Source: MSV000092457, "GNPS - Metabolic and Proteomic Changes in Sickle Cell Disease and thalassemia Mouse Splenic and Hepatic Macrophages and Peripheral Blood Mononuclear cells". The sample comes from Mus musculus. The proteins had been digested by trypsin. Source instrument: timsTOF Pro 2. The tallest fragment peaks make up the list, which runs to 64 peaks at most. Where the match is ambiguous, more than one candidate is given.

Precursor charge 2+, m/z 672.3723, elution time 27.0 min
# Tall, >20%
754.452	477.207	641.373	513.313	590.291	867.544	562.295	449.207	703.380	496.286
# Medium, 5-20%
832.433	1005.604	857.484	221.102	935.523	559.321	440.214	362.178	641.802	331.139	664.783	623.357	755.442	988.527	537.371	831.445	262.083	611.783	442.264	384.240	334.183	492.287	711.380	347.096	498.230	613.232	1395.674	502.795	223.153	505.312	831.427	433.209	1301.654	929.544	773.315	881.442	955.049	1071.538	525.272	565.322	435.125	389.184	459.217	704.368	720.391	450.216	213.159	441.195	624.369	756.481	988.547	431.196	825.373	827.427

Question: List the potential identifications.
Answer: (pyro)-QVEHIIQPLQR, probability 99%

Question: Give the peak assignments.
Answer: b4 (477.207), y4-17 (496.286), y8^2 (502.795), y4 (513.313), a5 (562.295), b5 (590.291), y5 (641.373), b6 (703.380), y6 (754.452), b7 (831.445), y7 (867.544)

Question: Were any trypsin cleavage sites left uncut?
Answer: Count: 0.

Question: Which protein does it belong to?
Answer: Nesprin-1 (Syne1, Q6ZWR6), residues 364 to 374.